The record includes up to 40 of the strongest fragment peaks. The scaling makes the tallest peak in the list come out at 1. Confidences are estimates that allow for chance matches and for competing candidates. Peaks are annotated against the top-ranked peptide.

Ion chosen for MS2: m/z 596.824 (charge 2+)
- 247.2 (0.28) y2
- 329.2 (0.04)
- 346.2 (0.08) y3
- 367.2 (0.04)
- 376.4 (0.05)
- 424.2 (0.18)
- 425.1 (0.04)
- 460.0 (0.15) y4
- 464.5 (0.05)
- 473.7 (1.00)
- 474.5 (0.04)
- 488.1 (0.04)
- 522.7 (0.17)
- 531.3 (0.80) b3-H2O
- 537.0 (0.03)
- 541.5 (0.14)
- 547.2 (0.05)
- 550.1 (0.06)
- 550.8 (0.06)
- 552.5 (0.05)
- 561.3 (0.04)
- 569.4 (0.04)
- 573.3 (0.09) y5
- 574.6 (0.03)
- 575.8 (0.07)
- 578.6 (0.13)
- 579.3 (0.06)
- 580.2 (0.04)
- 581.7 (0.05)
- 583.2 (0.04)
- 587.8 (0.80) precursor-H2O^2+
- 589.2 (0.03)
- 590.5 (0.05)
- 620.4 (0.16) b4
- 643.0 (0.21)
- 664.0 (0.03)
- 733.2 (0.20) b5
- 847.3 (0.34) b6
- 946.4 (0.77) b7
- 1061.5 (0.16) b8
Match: [+229.1629]-FDGALNVDL (prob. 0.99)
Modified residues: a TMT 6/10/11-plex tag on the N-terminus | Molecular formula: C51[13C]4H86N11[15N]O17 | Theoretical neutral mass: 1191.6338 Da | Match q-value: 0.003 | Termini: one end was not made by the enzyme | Residues whose order the peaks leave open: F1-A4

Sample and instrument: Species of origin: Mus musculus. enzyme=trypsin. Precursors were fragmented using CID. MS2 resolution: low (0.5 m/z tolerance).